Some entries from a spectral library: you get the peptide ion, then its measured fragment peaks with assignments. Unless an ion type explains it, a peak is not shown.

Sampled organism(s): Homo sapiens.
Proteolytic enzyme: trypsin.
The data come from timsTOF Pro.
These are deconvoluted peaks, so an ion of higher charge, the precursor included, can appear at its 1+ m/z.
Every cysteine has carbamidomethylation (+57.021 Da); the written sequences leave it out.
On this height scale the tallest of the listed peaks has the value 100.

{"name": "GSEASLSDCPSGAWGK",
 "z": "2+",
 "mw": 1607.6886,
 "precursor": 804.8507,
 "mz": [256.09, 345.14, 390.21, 414.16, 432.17, 517.26, 518.27, 527.25, 545.26, 614.28, 624.28, 632.30, 702.35, 862.39, 907.35, 977.42, 1046.44, 1064.45, 1177.54, 1264.57, 1335.61, 1446.66],
 "i": [27, 16, 32, 26, 30, 9, 16, 37, 11, 10, 8, 8, 79, 53, 9, 48, 14, 100, 28, 54, 8, 8],
 "ann": ["b3-H2O", "b4", "y3", "b5-H2O", "b5", "a6", "y5", "b6-H2O", "b6", "b7-H2O", "y12-NH3++", "b7", "y7", "y8", "b9", "y9", "y10-H2O", "y10", "y11", "y12", "y13", "y14-H2O"]}
Chance of being right: 99%

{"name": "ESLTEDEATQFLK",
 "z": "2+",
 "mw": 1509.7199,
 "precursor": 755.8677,
 "mz": [413.20, 535.32, 542.24, 636.37, 682.34, 707.41, 746.86, 836.46, 934.46, 951.48, 1080.53, 1181.57, 1294.66],
 "i": [64, 23, 15, 25, 19, 34, 26, 37, 25, 100, 100, 57, 22],
 "ann": ["b4-H2O", "y4", "b5-H2O", "y5", "y12-H2O++", "y6", "parent-H2O++", "y7", "y8-NH3", "y8", "y9", "y10", "y11"]}
Chance of being right: 99%

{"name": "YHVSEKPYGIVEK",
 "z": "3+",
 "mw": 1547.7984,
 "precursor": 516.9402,
 "mz": [273.13, 301.13, 334.18, 400.20, 444.24, 530.30, 545.34, 598.26, 616.27, 744.37, 805.45, 1248.68, 1385.75, 1548.81],
 "i": [27, 100, 20, 64, 21, 37, 32, 35, 29, 26, 82, 54, 79, 63],
 "ann": ["a2", "b2", "internal YGI", "b3", "internal VSEK", "internal PYGIV", "y5", "b5-H2O", "b5", "b6", "y7", "y11", "y12", "parent"]}
Chance of being right: 99%